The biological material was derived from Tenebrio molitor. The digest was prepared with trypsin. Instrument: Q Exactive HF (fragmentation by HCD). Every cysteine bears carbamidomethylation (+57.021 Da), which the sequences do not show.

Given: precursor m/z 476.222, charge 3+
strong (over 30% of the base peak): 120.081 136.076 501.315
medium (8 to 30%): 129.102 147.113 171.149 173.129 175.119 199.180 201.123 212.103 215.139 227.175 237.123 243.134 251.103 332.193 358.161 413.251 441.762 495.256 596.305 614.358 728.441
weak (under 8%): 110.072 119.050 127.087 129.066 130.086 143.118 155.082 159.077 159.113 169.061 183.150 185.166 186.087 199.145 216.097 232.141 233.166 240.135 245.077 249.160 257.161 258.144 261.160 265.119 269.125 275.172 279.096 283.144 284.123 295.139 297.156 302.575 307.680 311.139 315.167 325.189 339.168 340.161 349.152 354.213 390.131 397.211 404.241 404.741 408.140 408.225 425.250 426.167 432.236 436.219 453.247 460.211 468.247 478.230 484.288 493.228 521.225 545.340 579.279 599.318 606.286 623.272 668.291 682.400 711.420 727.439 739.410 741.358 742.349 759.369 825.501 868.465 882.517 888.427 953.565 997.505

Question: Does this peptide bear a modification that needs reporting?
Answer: None to report.

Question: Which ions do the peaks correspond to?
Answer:
- y1 +K, 147.113
- y2 +Q, 275.172
- y3 +G, 332.193
- y4 +Y, 495.256
- y5 +T, 596.305
- y6 +Y, 759.369
- b2 +LE, 243.134
- b3 +D, 358.161
- b4 +Y, 521.225
- b5 +F, 668.291
- y1-H2O, 129.102
- y1-NH3, 130.086
- y2-H2O, 257.161
- y2-NH3, 258.144
- y3-NH3, 315.167
- y4-NH3, 478.230
- y5-NH3, 579.279
- y6-H2O, 741.358
- y7-H2O, 888.427
- a2, 215.139
- a4, 493.228
- int(YGQ), 349.152
- int(EDY-H2O), 390.131
- int(EDY), 408.140
- int(DYF), 426.167
- immonium F, 120.081
- immonium Y, 136.076

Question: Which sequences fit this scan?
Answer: LEDYFYTYGQK (prob. 0.99)

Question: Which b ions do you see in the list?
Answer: b2, b3, b4 and b5.

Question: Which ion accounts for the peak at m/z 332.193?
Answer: The ion at m/z 332.193 is y3, corresponding to the last 3 residues (GQK), charge 1+.

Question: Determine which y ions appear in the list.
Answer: y1, y2, y3, y4, y5 and y6.